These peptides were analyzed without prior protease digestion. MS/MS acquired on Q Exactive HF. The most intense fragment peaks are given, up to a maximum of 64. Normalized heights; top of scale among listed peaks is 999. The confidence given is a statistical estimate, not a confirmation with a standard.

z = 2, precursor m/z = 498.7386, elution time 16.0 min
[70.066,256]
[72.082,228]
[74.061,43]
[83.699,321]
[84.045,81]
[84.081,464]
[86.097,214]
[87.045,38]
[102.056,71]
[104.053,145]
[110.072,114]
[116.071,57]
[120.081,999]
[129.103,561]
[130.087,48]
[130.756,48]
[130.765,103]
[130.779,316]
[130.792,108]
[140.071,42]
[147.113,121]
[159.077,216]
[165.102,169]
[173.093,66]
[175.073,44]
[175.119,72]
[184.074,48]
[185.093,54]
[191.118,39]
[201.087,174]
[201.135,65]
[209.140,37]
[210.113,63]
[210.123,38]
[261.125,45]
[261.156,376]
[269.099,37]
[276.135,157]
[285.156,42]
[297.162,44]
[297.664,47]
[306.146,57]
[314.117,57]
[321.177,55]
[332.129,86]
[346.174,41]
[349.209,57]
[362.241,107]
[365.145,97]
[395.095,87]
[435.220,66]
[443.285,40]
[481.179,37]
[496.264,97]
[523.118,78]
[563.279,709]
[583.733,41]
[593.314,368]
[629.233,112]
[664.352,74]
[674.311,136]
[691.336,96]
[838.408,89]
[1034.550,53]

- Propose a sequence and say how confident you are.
    SAFQGANSSK | 99%

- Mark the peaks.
  84.045 [Imm-Q-NH3], 84.081 [Imm-K-NH3], 120.081 [Imm-F], 129.103 [y1-H2O], 130.087 [y1-NH3], 147.113 [y1], 159.077 [b2], 306.146 [b3], 321.177 [y3], 346.174 [y7^2+], 435.220 [y4], 563.279 [y6], 674.311 [y7-NH3], 691.336 [y7], 838.408 [y8]

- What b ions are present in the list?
  b2 and b3.